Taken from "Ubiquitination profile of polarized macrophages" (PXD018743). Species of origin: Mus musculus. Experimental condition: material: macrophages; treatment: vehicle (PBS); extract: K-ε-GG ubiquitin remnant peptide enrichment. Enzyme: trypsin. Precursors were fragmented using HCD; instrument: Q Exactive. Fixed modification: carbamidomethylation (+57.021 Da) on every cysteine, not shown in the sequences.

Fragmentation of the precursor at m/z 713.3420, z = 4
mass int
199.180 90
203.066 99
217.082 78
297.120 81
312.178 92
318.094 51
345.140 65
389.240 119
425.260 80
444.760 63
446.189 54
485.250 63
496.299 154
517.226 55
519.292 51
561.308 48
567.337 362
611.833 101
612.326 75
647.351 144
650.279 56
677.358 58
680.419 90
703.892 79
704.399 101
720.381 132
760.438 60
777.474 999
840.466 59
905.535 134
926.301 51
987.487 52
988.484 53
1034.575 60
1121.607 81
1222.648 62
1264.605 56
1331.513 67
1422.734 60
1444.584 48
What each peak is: 312.18 y2 +HR; 425.26 y3 +L; 496.30 y4 +A; 567.34 y5 +A; 680.42 y6 +I; 777.47 y7 +P; 389.24 y7(2+); 905.54 y8 +Q; 1034.58 y9 +E; 1121.61 y10 +S; 561.31 y10(2+); 1222.65 y11 +T; 611.83 y11(2+); 647.35 y12(2+) +A; 703.89 y13(2+) +I; 760.44 y14(2+) +L; 203.07 b2 +SD; 318.09 b3 +D; 926.30 b8; 1331.51 b10 +K[GG]Y; 1444.58 b11 +L; 444.76 y8-NH3(2+); 217.08 SE internal; 345.14 SEQ internal; 446.19 TSEQ internal; 519.29 K[GG]YL internal; 650.28 YDEK[GG] internal; 704.40 y13(2+) iso1
Proposed sequence: SDDNSYDEK[GG]YLIATSEQPIAALHR
Conf.: almost certain, 99%
Alternative assignments: n/a
Mods: a diglycine remnant of ubiquitin on K9 | Monoisotopic mass: 2849.3468 Da | Intensity explained: 81% | Cleavages seen: 16 of 23 | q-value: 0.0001 | Measured neutral mass: 2849.339 Da